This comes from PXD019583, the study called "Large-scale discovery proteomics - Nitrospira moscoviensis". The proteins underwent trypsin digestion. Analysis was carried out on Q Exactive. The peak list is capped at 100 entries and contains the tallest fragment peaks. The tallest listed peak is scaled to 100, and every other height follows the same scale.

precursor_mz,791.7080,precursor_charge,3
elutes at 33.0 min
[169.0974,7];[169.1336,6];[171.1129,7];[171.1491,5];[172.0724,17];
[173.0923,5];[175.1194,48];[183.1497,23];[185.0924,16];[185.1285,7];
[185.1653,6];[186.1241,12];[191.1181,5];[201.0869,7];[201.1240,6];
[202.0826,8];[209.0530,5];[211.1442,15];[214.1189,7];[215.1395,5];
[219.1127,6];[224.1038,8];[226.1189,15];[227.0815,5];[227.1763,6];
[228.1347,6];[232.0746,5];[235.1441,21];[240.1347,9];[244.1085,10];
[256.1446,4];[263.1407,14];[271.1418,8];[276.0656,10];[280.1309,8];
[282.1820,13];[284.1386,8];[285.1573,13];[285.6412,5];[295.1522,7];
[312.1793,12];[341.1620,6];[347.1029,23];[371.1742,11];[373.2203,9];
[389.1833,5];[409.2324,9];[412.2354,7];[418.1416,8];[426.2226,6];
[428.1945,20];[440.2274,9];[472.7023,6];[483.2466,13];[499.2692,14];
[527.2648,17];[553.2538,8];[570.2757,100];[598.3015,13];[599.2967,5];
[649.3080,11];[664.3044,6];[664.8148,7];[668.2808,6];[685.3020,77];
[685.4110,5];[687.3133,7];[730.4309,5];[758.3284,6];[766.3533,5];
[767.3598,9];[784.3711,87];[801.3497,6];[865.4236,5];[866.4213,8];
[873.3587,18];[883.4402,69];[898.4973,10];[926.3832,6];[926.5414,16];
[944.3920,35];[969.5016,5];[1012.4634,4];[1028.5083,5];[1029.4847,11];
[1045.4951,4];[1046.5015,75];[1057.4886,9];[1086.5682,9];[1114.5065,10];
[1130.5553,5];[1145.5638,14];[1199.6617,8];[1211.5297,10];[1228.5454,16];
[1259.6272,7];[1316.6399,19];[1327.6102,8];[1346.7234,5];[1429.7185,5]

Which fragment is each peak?
171.11 [VA internal], 172.07 [GN internal], 175.12 [y1], 185.09 [b2], 185.13 [AL internal], 186.12 [NV-CO internal], 214.12 [NV internal], 228.13 [GVA internal], 232.07 [AC[Carbamidomethyl] internal], 235.14 [VY-CO internal], 244.11 [WG internal], 256.14 [PW-CO internal], 263.14 [VY internal], 271.14 [GNV internal], 276.07 [C[Carbamidomethyl]D internal], 284.14 [PW internal], 285.16 [LGN internal], 285.64 [y5++], 295.15 [y2-NH3], 312.18 [y2], 341.16 [PWG internal], 347.10 [AC[Carbamidomethyl]D internal], 371.17 [b3], 418.14 [AC[Carbamidomethyl]DA internal], 426.22 [y3], 428.19 [b4], 440.23 [PWGV internal], 483.25 [y4], 499.27 [a5], 527.26 [b5], 553.25 [y5-NH3], 570.28 [y5], 598.30 [b6], 668.28 [y6-NH3], 685.30 [y6], 758.33 [b7], 766.35 [y7-H2O], 784.37 [y7], 865.42 [y8-H2O], 866.42 [y8-NH3], 873.36 [b8], 883.44 [y8], 926.38 [b9-H2O], 944.39 [b9], 1029.48 [y9-NH3], 1046.50 [y9], 1057.49 [b10], 1114.51 [b11], 1145.56 [y10], 1211.53 [b12-NH3], 1228.55 [b12], 1259.63 [y11], 1316.64 [y12], 1327.61 [b13], 1429.72 [y13]

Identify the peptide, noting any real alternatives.
1) SPWGVAC[Carbamidomethyl]DALGNVYVVDSGNHR (prob. 90%)
2) PSWGVAC[Carbamidomethyl]DALGNVYVVDSGNHR (prob. 10%)
The order of two neighbouring residues is in doubt.